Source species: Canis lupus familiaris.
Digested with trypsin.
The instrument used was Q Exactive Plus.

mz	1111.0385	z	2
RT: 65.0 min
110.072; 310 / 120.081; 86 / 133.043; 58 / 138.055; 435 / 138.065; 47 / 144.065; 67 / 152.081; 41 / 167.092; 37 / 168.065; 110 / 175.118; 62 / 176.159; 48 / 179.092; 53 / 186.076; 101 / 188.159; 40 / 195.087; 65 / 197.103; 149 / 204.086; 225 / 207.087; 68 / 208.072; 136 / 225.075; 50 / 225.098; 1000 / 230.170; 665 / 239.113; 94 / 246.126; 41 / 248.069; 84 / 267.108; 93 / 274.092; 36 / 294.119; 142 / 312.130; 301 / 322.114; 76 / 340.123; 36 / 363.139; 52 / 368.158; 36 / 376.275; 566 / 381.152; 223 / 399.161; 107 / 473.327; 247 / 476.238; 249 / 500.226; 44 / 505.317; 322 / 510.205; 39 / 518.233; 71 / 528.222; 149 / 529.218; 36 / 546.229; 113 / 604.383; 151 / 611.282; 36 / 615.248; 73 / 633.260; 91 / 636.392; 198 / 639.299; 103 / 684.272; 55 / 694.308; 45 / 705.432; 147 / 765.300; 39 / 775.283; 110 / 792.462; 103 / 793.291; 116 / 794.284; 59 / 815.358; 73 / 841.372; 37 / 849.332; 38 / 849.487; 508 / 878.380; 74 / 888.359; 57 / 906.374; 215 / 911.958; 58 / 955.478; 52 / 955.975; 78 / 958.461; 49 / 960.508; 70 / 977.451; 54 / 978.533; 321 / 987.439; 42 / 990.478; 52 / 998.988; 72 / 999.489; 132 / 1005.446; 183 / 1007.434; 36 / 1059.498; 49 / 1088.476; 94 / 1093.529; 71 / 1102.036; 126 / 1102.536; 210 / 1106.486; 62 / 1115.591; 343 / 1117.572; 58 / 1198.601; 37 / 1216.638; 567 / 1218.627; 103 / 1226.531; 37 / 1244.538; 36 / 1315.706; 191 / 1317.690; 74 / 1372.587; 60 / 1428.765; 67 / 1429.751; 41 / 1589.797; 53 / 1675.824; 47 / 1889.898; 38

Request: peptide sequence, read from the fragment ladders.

Neutral precursor mass: 2220.062 Da, from m/z 1111.0385 at charge 2+.

Reading the y ions from the C-terminus, with water plus a proton (19.018) as the start:
y1 376.275: +357.257 = K(+229.16)
y2 505.317: +129.042 = E
y3 604.383: +99.066 = V
y4 705.432: +101.049 = T
y5 792.462: +87.030 = S
y6 849.487: +57.025 = G
y7 978.533: +129.046 = E
y8 1115.591: +137.058 = H
y9 1216.638: +101.047 = T
y10 1315.706: +99.068 = V
MH+ - last y ion: 905.36 = a gap (residues unknown)

With a proton (1.007) as the starting point, the b ladder from the N-terminus reads:
b2 225.098: +224.091 = a gap consistent with H + S
b3 312.130: +87.032 = S
b4 399.161: +87.031 = S
b5 546.229: +147.068 = F
b6 633.260: +87.031 = S
b7 793.291: +160.031 = C(+57.02)
b8 906.374: +113.083 = L/I
b9 1005.446: +99.072 = V
b10 1106.486: +101.040 = T
b12 1372.587: +266.101 = a gap consistent with E + H

Putting the steps together: [224.091 Da]SSFSC(cam)LVTHEGSTVEK(tmt). This is not a full sequence. Leu and Ile weigh the same, so both are written L.

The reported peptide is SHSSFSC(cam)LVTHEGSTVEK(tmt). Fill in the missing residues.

Gap 224.091 -> SH (224.091)
Its calculated mass is 2220.068 Da, and the precursor gives 2220.062.

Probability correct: 99%
Peak annotations: 110.072 imm H, 120.081 imm F, 133.043 imm C(cam), 197.103 a2, 207.087 b2-H2O, 225.098 b2, 230.170 cleaved tag, 239.113 internal TH, 248.069 internal SC(cam), 267.108 internal HE, 294.119 b3-H2O, 312.130 b3, 368.158 internal THE, 376.275 y1, 381.152 b4-H2O, 399.161 b4, 505.317 y2, 518.233 a5, 528.222 b5-H2O, 546.229 b5, 604.383 y3, 615.248 b6-H2O, 633.260 b6, 705.432 y4, 765.300 a7, 775.283 b7-H2O, 792.462 y5, 793.291 b7, 849.487 y6, 878.380 a8, 888.359 b8-H2O, 906.374 b8, 911.958 y14++, 955.478 y15++, 955.975 y15++ isotope, 960.508 y7-H2O, 977.451 a9, 978.533 y7, 987.439 b9-H2O, 990.478 y16-NH3++, 998.988 y16++, 999.489 y16++ isotope, 1005.446 b9, 1088.476 b10-H2O, 1102.036 prec-H2O++, 1102.536 prec-NH3++, 1106.486 b10, 1115.591 y8, 1216.638 y9, 1315.706 y10, 1372.587 b12, 1428.765 y11, 1675.824 y13